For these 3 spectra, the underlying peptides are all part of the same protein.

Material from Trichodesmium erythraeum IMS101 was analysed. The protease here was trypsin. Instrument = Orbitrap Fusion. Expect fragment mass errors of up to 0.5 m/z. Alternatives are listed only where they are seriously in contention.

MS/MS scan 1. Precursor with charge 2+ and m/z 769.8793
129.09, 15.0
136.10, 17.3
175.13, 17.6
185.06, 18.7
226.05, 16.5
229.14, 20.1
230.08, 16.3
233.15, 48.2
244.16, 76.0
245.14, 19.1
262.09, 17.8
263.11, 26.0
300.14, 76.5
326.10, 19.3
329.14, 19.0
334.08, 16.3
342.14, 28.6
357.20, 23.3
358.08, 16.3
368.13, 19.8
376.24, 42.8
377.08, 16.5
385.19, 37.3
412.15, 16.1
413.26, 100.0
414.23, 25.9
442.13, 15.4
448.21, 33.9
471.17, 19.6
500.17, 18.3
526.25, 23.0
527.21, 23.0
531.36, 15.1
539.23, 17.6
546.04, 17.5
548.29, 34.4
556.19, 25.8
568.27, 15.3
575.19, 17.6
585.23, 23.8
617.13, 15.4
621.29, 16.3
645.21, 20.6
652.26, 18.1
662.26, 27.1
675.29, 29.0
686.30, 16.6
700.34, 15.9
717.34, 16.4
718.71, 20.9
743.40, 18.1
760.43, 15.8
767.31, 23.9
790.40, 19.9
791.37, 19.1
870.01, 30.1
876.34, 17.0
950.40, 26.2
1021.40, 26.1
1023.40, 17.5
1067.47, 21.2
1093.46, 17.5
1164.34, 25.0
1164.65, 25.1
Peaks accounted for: y2 +DK at 262.09 | y4 +VS at 448.21 | y6 +TI at 662.26 | y8 +GA at 790.40 | y9 +C(cam) at 950.40 | y10 +A at 1021.40 | b3 +LFD at 376.24 | y1-H2O at 129.09 | b5-H2O at 500.17 | a2 at 233.15
Match: LFDAAAC(cam)GATIVSDK (confidence 0.98)

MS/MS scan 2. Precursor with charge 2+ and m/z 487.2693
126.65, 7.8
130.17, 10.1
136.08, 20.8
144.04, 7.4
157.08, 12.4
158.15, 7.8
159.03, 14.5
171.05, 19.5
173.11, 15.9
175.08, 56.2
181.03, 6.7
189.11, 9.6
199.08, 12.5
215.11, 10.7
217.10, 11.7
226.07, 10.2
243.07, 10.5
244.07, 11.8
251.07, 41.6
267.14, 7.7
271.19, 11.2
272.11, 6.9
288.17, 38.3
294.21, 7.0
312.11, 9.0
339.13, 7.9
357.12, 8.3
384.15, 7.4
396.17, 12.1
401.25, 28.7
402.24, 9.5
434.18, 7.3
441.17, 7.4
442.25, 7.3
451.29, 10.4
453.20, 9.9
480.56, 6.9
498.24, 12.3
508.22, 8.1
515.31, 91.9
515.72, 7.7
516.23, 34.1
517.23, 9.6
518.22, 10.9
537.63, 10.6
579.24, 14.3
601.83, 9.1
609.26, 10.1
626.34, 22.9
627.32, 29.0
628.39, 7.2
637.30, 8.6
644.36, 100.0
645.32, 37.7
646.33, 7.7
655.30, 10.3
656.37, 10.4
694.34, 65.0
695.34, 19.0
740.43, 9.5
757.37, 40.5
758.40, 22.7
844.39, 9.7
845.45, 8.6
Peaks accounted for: y1 +R at 175.08 | y2 +L at 288.17 | y3 +L at 401.25 | y4 +N at 515.31 | y5 +E at 644.36 | y6 +L at 757.37 | y7 +S at 844.39 | b2 +ES at 217.10 | y1-H2O at 157.08 | y2-NH3 at 271.19 | y3-NH3 at 384.15 | y4-NH3 at 498.24 | y5-H2O at 626.34 | y5-NH3 at 627.32 | y6-NH3 at 740.43 | b2-H2O at 199.08 | b3-H2O at 312.11 | b4-H2O at 441.17 | a2 at 189.11 | y3 iso1 at 402.24 | y5-NH3 iso1 at 628.39 | y5 iso1 at 645.32 | y6 iso1 at 758.40
Match: ESLENLLR (confidence 0.99)

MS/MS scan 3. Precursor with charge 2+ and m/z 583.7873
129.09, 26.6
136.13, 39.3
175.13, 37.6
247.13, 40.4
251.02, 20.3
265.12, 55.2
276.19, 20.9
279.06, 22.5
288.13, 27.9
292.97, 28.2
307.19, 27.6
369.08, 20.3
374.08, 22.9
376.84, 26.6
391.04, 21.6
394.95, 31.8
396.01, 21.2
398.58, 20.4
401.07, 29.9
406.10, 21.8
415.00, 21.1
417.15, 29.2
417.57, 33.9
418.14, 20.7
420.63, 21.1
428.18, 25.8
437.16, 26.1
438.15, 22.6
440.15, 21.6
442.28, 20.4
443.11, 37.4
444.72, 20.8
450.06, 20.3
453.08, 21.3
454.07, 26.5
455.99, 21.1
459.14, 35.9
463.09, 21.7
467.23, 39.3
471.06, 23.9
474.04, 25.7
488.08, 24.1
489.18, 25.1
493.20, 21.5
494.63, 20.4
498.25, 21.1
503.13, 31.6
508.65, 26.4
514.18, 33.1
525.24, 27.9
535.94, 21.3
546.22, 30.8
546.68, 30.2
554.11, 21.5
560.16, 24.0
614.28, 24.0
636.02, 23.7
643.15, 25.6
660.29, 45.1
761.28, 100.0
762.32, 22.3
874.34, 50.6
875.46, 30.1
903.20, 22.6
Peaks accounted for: y1 +R at 175.13 | y2 +L at 288.13 | y3 +E at 417.15 | y4 +E at 546.22 | y5 +N at 660.29 | y6 +T at 761.28 | y7 +L at 874.34 | b2 +EY at 292.97 | b3 +L at 406.10 | b4-H2O at 489.18 | a2 at 265.12 | imm. Y at 136.13 | y6 iso1 at 762.32 | y7 iso1 at 875.46
Match: EYLTNEELR (confidence 0.99)

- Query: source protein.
  Glycosyl transferase, family 2 (Tery_1492, Q115P5).